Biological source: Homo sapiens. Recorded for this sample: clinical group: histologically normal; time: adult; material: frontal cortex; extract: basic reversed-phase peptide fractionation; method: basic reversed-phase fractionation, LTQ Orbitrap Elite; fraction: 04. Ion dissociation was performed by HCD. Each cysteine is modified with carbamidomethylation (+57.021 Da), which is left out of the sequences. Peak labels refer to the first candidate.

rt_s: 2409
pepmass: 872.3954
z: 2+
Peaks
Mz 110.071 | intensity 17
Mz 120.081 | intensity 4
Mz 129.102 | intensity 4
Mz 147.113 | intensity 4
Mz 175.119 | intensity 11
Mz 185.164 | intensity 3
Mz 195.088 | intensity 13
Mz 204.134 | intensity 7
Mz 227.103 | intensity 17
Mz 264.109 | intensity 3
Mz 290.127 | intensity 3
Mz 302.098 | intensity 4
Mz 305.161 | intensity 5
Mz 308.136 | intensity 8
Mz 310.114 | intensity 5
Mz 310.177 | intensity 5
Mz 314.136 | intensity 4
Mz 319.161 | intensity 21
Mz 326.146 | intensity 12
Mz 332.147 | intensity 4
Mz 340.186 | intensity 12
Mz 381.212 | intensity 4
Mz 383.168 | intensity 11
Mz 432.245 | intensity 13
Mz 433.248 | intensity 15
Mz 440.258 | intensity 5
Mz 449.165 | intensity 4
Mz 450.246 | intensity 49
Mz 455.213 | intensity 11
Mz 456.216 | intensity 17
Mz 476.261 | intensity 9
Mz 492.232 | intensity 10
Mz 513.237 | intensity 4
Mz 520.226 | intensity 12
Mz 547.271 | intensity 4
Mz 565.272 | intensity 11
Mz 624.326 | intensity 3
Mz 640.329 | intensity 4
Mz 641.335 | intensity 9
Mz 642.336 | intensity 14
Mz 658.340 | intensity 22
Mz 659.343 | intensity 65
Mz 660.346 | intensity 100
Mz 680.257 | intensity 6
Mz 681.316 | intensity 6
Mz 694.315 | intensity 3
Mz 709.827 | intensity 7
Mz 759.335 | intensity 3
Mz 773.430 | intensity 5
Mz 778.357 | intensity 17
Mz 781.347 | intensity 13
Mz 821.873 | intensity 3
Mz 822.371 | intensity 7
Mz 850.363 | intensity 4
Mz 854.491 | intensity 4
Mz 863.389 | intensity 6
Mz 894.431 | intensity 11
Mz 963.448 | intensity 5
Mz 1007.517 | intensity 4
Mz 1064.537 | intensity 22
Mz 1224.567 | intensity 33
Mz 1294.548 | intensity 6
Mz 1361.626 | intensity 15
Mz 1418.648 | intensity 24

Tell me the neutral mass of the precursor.
It comes to 1742.776 Da, via (m/z − 1.00728) × 2.

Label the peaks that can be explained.
- immonium H, 110.071
- immonium F, 120.081
- y1+, 175.119
- internal-HG, 195.088
- internal-EN[Deamidated]G, 302.098
- y2-NH3+, 305.161
- b3-H2O+, 308.136
- b3+, 326.146
- internal-HGH, 332.147
- b4+, 383.168
- y4+, 450.246
- a5+, 492.232
- b5+, 520.226
- y5+, 565.272
- b6+, 680.257
- y12++, 681.316
- y6+, 694.315
- y13++, 709.827
- y14++, 778.357
- y7+, 781.347
- y15++, 821.873
- a8+, 822.371
- b8+, 850.363
- precursor-H2O++, 863.389
- y8+, 894.431
- b9+, 963.448
- y9+, 1007.517
- y10+, 1064.537
- y11+, 1224.567
- b12+, 1294.548
- y12+, 1361.626
- y13+, 1418.648

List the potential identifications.
  TSHGHCGLLSEN[Deamidated]GAFR, 0.99

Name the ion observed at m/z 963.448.
The signal at m/z 963.448 corresponds to b9+, namely the first 9 residues (TSHGHCGLL), charge 1+.

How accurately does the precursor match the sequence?
Theory gives m/z 872.3970; the error is then -1.8 ppm.